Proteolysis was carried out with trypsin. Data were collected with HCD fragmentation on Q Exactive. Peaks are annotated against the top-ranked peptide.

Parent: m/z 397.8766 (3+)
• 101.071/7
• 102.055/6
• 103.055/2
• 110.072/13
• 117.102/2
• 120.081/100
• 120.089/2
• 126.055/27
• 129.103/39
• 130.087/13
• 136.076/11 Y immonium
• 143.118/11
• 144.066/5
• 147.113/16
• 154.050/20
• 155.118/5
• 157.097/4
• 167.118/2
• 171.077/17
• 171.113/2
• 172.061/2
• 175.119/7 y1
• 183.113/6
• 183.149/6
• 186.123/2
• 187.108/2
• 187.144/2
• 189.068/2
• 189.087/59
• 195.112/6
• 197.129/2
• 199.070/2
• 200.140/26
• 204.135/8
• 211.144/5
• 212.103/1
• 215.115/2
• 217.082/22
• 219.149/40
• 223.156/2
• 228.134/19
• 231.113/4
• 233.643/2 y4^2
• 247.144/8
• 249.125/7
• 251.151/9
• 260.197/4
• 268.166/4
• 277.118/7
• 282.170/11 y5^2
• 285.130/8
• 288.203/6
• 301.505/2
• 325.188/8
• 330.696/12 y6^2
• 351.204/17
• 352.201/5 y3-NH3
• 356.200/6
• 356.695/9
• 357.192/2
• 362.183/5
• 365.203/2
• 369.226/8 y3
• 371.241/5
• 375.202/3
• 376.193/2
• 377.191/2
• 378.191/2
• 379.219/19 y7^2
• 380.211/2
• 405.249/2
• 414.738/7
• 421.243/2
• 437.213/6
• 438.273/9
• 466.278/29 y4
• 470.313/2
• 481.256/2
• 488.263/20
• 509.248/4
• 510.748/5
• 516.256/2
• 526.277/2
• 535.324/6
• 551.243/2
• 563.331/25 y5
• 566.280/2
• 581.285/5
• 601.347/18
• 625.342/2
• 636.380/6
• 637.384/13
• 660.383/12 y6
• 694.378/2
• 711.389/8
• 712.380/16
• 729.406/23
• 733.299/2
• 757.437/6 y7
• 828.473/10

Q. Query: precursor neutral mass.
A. 1190.608 Da = 3 × (m/z − 1.00728).

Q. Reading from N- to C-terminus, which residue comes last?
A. R (arginine).

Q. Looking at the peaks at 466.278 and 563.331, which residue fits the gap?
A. The interval measures 97.053 and matches proline (P), residue mass 97.053.

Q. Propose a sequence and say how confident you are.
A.
* SSYPPPPPPPR - almost certain, 99%

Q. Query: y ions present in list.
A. y1, y3, y4, y5, y6 and y7.

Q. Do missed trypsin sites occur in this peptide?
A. Missed sites: 0.

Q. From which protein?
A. DUF547 domain-containing protein (CFC21_073691, A0A9R1HNE7, Triticum aestivum), residues 200 to 210.

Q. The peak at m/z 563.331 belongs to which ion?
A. The m/z 563.331 peak is y5, meaning the last 5 residues (PPPPR), charge 1+.